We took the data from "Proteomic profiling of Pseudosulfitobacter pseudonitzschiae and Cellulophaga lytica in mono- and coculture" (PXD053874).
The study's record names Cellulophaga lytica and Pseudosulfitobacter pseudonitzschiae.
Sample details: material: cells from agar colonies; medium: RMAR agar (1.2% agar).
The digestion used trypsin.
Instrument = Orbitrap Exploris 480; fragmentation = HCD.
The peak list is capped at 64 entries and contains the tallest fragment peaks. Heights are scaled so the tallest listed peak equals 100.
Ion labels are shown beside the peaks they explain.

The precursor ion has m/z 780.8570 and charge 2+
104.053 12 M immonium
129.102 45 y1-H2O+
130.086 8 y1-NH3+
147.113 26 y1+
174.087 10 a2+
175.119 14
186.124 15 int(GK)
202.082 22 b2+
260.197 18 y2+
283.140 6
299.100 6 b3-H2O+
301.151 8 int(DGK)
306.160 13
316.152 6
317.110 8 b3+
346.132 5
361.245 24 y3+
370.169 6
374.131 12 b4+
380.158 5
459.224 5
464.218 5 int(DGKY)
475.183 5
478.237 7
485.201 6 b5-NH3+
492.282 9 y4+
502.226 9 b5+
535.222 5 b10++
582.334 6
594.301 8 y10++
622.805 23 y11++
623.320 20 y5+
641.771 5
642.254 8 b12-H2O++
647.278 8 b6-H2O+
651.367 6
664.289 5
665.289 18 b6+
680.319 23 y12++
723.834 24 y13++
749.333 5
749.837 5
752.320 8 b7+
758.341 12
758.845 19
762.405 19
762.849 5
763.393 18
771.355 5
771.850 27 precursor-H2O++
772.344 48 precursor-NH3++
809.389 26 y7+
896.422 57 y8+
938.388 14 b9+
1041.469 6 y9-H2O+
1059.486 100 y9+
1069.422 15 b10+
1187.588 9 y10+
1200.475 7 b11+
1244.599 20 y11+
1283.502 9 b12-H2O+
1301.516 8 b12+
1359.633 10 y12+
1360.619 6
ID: NSDGKYSGEMMTLK - 0.99
PTMs: none
Chemical formula: C64H105N17O24S2
Calculated monoisotopic mass: 1559.6960 Da
Intensity explained: 80%
Source protein: Peptidoglycan glycosyltransferase (Celly_1413, F0RHX6)
Residues: 516-529
Species: Cellulophaga lytica
Residues whose order the peaks leave open: G8-E9